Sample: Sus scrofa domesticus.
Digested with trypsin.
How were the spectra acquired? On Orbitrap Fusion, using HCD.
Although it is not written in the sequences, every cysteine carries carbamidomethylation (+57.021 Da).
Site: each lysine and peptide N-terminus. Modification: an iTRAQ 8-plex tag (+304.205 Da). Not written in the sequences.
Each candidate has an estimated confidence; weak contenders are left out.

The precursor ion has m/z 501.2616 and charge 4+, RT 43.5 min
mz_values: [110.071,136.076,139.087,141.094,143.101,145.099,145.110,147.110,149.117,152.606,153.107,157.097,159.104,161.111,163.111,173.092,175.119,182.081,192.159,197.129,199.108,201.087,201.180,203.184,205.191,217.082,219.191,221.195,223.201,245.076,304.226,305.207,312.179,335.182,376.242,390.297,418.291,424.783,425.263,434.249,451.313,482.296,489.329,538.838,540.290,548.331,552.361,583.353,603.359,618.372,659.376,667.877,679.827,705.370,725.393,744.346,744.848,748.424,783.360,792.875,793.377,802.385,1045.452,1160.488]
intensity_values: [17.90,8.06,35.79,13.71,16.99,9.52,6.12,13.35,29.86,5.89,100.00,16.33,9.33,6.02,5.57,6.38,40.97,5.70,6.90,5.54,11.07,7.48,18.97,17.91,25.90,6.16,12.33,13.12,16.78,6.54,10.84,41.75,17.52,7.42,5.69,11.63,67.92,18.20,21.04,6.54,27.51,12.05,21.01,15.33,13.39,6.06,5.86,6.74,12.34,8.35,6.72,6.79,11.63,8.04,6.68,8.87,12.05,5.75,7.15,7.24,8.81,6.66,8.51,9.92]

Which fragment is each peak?
175.119 y1; 312.179 y2; 425.263 y3; 540.290 y4; 802.385 y6; 679.827 y11++; 744.346 y12++; 792.875 y13++; 110.071 immonium H; 744.848 y12++ M+1; 793.377 y13++ M+1

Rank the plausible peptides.
IPEGERVDFDDIHR
Reliability: 99%